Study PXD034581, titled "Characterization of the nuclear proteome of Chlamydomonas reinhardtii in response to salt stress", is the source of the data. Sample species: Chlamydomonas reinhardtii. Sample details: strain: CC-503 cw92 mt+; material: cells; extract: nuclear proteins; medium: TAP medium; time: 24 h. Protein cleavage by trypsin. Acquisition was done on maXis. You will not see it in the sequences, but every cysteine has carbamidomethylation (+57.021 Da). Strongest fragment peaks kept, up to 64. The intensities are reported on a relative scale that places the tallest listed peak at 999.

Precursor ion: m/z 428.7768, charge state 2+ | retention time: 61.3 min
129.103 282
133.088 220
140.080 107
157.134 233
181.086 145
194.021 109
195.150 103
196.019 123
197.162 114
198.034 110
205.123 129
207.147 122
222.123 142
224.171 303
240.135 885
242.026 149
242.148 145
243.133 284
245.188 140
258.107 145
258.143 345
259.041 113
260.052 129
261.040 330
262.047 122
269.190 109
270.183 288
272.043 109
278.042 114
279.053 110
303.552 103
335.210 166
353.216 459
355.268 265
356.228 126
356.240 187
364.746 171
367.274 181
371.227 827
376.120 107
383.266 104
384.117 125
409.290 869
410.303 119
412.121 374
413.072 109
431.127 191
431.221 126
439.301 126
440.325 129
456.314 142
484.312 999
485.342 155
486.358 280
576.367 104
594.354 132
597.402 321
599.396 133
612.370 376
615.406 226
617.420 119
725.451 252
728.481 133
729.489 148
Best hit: GAIEKLLI
Conf.: near certain
PTMs: none | Monoisotopic mass: 855.5430 Da | Explained intensity: 17% | Bond coverage: 5 of 7 | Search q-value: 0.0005 | Protein: Ribosomal protein eL8/eL30/eS12/Gadd45 domain-containing protein (CHLRE_06g249250v5, A0A2K3DLU5) | Organism: Chlamydomonas reinhardtii | Order not shown by the fragments: G1-A2, K5-L6
Fragment ions: {"y2 +LI": 245.188, "y4 +KL": 486.358, "y5 +E": 615.406, "y6 +I": 728.481, "y6^2": 364.746, "b3 +GAI": 242.148, "b6 +EKL": 612.370, "b7 +L": 725.451, "y5-18": 597.402, "y6-17^2": 356.240, "b6-18": 594.354}